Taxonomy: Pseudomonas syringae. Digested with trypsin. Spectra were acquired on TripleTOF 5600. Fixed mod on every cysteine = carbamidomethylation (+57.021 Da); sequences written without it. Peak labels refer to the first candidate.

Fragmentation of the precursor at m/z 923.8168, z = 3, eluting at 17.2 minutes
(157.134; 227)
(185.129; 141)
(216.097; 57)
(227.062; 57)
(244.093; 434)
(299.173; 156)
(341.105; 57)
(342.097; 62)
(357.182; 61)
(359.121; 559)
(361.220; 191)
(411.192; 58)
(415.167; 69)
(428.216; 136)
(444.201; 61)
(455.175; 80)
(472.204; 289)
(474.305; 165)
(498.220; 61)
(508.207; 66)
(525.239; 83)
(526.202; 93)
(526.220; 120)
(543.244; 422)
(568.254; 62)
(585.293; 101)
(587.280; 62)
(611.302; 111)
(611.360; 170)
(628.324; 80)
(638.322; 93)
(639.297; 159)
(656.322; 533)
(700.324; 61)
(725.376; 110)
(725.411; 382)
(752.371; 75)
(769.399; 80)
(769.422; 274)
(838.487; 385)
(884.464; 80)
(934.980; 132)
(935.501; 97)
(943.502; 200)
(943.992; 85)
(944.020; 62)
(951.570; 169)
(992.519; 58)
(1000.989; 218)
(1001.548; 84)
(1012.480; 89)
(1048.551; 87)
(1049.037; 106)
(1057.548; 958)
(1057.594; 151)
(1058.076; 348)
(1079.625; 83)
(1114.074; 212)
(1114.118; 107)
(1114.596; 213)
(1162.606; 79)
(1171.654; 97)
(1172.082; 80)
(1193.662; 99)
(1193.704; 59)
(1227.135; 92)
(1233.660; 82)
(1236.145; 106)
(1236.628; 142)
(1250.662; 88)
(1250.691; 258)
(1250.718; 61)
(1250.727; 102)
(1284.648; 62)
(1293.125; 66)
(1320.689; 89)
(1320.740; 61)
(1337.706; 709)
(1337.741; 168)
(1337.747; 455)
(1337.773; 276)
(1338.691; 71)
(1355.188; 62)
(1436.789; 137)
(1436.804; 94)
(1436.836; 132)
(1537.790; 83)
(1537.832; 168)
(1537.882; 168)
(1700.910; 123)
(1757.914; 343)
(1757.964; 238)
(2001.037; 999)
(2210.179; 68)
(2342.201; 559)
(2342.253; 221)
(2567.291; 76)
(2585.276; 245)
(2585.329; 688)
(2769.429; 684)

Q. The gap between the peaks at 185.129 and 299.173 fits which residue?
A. A gap of 114.044 fits asparagine (N), residue mass 114.043.

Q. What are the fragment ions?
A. {"361.220": "y3", "474.305": "y4", "611.360": "y5", "725.411": "y6", "838.487": "y7", "951.570": "y8", "1079.625": "y9", "1193.662": "y10", "1250.691": "y11", "1337.741": "y12", "1436.804": "y13", "1537.832": "y14", "769.422": "y14^2+", "1700.910": "y15", "1757.914": "y16", "943.502": "y17^2+", "2001.037": "y18", "1057.548": "y19^2+", "1114.074": "y20^2+", "2342.201": "y21", "1236.145": "y22^2+", "2585.276": "y23", "185.129": "b2", "299.173": "b3", "428.216": "b4", "543.244": "b5", "656.322": "b6", "769.399": "b7", "1012.480": "b9", "1233.660": "y11-17", "1320.689": "y12-17", "934.980": "y17-17^2+", "1048.551": "y19-18^2+", "1049.037": "y19-17^2+", "2210.179": "y20-17", "1162.606": "y21-18^2+", "1227.135": "y22-18^2+", "2567.291": "y23-18", "1284.648": "y23-17^2+", "411.192": "b4-17", "525.239": "b5-18", "526.220": "b5-17", "638.322": "b6-18", "639.297": "b6-17", "752.371": "b7-17", "157.134": "a2", "628.324": "a6", "216.097": "internal-NE-28", "244.093": "internal-NE", "341.105": "internal-NED-18", "359.121": "internal-NED", "472.204": "internal-INED"}

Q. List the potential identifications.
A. AINEDILDQGYTVSGNQLINHLSVR
Estimated confidence: firm

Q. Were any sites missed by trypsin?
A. Missed cleavages: none.

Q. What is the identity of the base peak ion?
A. m/z 2001.037 corresponds to y18, i.e. the last 18 residues (DQGYTVSGNQLINHLSVR), charge 1+.

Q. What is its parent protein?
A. Quorum-sensing-regulated virulence factor (SAMN05444065_106106, A0AAQ1L7M2), residues 47 to 71; number of other genes with the same peptide: 1.

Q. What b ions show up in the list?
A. b2, b3, b4, b5, b6, b7 and b9.